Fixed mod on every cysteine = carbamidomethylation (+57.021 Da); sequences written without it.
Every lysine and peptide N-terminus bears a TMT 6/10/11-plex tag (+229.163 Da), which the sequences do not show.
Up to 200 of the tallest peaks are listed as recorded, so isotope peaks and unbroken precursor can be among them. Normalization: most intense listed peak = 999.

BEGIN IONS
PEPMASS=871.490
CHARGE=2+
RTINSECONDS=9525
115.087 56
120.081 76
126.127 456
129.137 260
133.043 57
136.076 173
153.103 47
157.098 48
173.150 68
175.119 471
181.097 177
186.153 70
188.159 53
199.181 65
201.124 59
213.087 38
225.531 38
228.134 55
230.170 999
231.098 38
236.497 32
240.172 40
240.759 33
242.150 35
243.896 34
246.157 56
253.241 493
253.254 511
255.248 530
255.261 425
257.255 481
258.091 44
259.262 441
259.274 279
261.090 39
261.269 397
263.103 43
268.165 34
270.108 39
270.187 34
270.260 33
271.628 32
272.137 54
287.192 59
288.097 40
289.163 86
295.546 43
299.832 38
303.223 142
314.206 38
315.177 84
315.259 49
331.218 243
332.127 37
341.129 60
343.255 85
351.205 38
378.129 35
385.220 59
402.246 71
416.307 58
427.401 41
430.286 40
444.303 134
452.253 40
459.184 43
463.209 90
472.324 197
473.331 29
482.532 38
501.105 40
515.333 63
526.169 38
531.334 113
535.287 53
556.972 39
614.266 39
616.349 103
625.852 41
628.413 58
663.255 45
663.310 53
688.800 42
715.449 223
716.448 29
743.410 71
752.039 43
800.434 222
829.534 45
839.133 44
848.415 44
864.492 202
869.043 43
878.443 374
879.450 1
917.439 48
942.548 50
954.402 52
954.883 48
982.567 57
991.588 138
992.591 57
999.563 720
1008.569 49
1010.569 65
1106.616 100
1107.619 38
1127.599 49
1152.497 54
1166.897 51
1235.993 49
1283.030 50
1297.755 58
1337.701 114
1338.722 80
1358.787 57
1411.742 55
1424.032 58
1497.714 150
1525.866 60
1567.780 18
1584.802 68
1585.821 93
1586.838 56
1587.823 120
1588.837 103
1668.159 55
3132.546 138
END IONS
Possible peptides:
* TISPDGPLMEALIR (99%)
Modifications: only the fixed ones | Monoisotopic mass: 1740.9647 Da | Cleavages seen: 8 of 13 | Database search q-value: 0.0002 | Observed mass: 1740.965 Da | Order not shown by the fragments: P4-D5, P7-L8, M9-E10, A11-I13
What each peak is: reporter (126.127), reporter (129.137), y(1) (175.119), intact tag (230.170), internal GPL (268.165), internal PDG (270.108), a(1) (303.223), b(1) (331.218), internal MEA (332.127), a(2) (416.307), b(2) (444.303), y(4) (472.324), y(4) 13C (473.331), b(3) (531.334), b(5) (743.410), b(6) (800.434), y(8) (942.548), y(9) (999.563), b(8) (1010.569)

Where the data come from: Origin (species): Mytilus galloprovincialis. Experimental condition: material: oocytes; multiplexed conditions: seawater control, DMSO 1.5 M, ethylene glycol 1.5 M, each cryoprotectant with flash freezing or monitored slow freezing; fraction: 5. Proteolysis: trypsin. What were the spectra measured on? LTQ Orbitrap Elite.